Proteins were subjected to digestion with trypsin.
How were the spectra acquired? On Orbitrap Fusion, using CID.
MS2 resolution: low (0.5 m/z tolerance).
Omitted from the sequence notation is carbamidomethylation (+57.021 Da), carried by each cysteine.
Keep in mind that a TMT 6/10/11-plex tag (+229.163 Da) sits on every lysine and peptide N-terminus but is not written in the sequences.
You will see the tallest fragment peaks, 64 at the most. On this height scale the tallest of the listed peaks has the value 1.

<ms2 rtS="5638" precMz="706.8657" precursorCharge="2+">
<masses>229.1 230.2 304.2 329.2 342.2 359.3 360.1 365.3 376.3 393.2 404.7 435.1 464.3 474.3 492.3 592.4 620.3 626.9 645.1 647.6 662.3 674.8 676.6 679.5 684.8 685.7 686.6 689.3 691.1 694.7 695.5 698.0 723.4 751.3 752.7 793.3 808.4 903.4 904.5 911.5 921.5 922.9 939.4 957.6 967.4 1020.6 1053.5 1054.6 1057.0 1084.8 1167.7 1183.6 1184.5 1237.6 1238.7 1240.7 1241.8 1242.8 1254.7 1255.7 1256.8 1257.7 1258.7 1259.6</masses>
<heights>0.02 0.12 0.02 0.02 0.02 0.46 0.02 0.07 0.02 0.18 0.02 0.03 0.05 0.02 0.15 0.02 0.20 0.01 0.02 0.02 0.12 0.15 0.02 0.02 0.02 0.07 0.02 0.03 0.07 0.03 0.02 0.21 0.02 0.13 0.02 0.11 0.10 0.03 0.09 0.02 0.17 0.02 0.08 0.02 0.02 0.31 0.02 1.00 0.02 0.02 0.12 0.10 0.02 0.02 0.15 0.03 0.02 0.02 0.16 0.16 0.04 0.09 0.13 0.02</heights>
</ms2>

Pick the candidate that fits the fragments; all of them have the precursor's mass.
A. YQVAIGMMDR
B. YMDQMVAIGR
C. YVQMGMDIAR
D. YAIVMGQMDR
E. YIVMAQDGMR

C, that is, YVQMGMDIAR. Matched fragment ions of the b and y series: 6 for A, 3 for B, 15 for C, 5 for D and 5 for E.

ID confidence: almost certain
Explained peaks: {"y3+": 359.3, "y6+": 662.3, "y7+": 793.3, "y8+": 921.5, "y9+": 1020.6, "b1+": 393.2, "b2+": 492.3, "b3+": 620.3, "b4+": 751.3, "b5+": 808.4, "b6+": 939.4, "b7+": 1054.6, "b8+": 1167.7, "b9+": 1238.7, "y2-NH3+": 229.1, "y3-NH3+": 342.2, "y8-H2O+": 903.4, "y8-NH3+": 904.5, "a1+": 365.3, "a2+": 464.3, "p-H2O++": 698.0, "y3+ isotope": 360.1}